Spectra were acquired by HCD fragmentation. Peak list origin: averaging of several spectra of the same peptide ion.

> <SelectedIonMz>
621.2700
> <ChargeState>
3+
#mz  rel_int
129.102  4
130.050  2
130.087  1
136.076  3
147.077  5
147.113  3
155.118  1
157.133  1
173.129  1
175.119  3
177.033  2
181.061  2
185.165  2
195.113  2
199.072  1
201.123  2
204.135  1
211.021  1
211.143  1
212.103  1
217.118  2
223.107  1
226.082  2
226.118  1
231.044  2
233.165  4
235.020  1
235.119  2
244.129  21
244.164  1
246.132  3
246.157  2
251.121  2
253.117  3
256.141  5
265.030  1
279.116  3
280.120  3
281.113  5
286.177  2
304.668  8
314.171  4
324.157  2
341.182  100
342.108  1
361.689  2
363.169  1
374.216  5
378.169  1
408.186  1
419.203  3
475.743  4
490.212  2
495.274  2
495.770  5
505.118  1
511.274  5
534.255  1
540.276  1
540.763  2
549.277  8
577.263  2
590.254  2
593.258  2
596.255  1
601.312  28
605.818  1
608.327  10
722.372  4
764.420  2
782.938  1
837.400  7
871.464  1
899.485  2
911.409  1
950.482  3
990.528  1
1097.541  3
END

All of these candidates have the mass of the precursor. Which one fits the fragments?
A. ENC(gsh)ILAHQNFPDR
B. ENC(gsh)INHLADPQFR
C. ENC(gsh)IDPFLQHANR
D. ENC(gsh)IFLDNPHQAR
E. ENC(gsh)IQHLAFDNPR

Selected: D, ENC(gsh)IFLDNPHQAR. Count of matched b and y ions: 5 for A, 4 for B, 4 for C, 16 for D and 5 for E.

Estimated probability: 0.99
Assignments:
- 175.119: y1
- 226.082: b2-H2O
- 246.157: y2
- 256.141: y4++
- 304.668: y5++
- 361.689: y6++
- 374.216: y3
- 419.203: y7++
- 475.743: y8++
- 511.274: y4
- 540.276: y9-H2O++
- 540.763: y9-NH3++
- 549.277: y9++
- 605.818: y10++
- 608.327: y5
- 722.372: y6
- 837.400: y7
- 950.482: y8
- 1097.541: y9